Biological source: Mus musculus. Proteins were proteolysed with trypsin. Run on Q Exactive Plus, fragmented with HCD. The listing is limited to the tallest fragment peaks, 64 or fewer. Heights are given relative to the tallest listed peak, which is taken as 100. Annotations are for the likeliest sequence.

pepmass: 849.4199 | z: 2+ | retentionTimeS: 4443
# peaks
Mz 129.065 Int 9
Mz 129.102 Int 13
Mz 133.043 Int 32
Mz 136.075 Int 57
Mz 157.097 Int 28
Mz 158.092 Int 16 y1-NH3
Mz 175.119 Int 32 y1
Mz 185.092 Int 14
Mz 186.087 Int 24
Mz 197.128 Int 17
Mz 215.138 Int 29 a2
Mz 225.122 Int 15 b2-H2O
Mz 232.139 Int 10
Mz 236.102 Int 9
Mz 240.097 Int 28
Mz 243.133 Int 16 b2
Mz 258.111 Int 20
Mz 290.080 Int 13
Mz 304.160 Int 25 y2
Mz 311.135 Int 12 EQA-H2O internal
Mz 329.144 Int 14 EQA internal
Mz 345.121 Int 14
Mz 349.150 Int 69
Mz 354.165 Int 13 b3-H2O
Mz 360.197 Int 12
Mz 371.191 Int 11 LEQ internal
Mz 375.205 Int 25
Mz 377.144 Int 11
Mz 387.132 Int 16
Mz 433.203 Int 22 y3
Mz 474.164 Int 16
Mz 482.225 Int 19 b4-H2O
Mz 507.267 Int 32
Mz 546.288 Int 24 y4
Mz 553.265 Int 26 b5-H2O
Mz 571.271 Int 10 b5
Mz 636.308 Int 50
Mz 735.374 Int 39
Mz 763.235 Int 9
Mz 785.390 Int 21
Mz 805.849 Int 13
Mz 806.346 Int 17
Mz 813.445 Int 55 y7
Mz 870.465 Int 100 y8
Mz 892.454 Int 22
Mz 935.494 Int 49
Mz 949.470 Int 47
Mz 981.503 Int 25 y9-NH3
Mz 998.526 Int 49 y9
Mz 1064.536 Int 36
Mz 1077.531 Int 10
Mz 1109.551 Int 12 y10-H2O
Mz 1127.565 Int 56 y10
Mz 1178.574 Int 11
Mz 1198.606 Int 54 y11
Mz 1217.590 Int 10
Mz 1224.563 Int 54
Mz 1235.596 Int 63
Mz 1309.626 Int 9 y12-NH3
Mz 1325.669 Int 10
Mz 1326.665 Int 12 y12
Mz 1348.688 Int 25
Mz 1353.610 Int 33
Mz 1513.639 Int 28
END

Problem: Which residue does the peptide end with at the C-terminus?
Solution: Residue: arginine (R).

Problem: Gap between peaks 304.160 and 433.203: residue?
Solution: With a residue mass of 129.043, glutamate (E) matches the gap of 129.043.

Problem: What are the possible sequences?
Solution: ELEQAEQGPGLLEER (99%)

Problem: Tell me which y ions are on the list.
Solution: y1, y2, y3, y4, y7, y8, y9, y10, y11 and y12.

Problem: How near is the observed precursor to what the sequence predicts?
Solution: Compared with the calculated m/z (849.4207), the error amounts to -0.9 ppm.

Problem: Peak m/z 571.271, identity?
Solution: At m/z 571.271 the ion is b5, which denotes the first 5 residues (ELEQA), charge 1+.